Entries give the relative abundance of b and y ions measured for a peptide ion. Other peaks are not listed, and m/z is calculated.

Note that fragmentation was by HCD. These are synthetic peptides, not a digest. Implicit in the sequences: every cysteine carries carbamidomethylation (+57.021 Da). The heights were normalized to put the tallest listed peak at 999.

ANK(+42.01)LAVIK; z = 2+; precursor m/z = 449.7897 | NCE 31
147.113 789 y1
186.087 360 b2
260.197 739 y2
356.193 669 b3
357.250 160 y6++
359.265 390 y3
414.271 160 y7++
430.302 889 y4
469.277 180 b4
540.314 120 b5
543.386 999 y5
639.382 60 b6
713.492 809 y6
827.535 170 y7

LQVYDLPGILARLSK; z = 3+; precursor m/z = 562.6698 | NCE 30
147.113 30 y1
234.145 30 y2
242.150 809 b2
341.218 110 b3
344.229 30 y6++
477.808 709 y9++
503.330 30 y4
534.350 280 y10++
574.367 120 y5
591.864 170 y11++
619.309 30 b5
673.396 589 y12++
687.451 230 y6
722.930 819 y13++
732.393 20 b6
786.959 70 y14++
800.535 40 y7
857.557 150 y8
886.467 20 b8
954.609 999 y9
1067.693 40 y10
1182.720 90 y11

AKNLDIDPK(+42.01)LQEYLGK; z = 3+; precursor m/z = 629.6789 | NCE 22
147.113 30 y1
200.139 20 b2
204.134 90 y2
317.218 30 y3
385.706 30 b7++
425.737 40 y7++
480.282 20 y4
519.285 140 b9++
542.293 40 b5
559.316 999 y9++
575.827 110 b10++
609.324 100 y5
616.830 150 y10++
639.856 30 b11++
655.377 110 b6
704.378 80 b12++
737.383 220 y6
770.404 450 b7
850.467 310 y7
1037.563 100 b9
1117.625 70 y9

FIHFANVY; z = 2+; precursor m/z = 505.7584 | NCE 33
182.081 999 y1
261.160 20 b2
281.150 80 y2
365.687 30 b6++
398.219 400 b3
545.287 170 b4
616.324 250 b5
730.367 729 b6
829.436 230 b7

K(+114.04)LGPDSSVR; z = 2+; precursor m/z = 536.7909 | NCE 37
175.119 110 y1
274.187 10 y2
356.229 70 b2
361.219 10 y3
413.251 50 b3
448.251 190 y4
563.278 40 y5
660.331 160 y6
717.353 999 y7
830.437 270 y8

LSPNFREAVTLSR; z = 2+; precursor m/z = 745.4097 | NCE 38
175.119 999 y1
201.123 260 b2
262.151 250 y2
375.235 170 y3
458.238 80 b8++
466.270 30 y8++
476.283 290 y4
539.804 150 y9++
558.296 30 b10++
575.351 180 y5
596.825 20 y10++
645.352 470 y11++
646.388 500 y6
688.868 160 y12++
715.389 170 b6
775.431 669 y7
844.431 80 b7
915.468 270 b8
1014.537 110 b9
1115.584 210 b10
1228.668 100 b11
1315.700 100 b12

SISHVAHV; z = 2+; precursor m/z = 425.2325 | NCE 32
118.086 280 y1
201.123 559 b2
255.145 749 y2
281.658 350 y5++
288.155 60 b3
325.174 789 y6++
326.182 729 y3
366.693 80 b7++
381.716 70 y7++
425.251 559 y4
524.283 160 b5
562.310 290 y5
595.320 250 b6
649.342 999 y6
732.379 70 b7

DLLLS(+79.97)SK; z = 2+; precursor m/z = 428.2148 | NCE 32
147.113 250 y1
229.118 999 b2
234.145 40 y2
342.202 120 b3
401.143 100 y3
514.227 340 y4
627.311 360 y5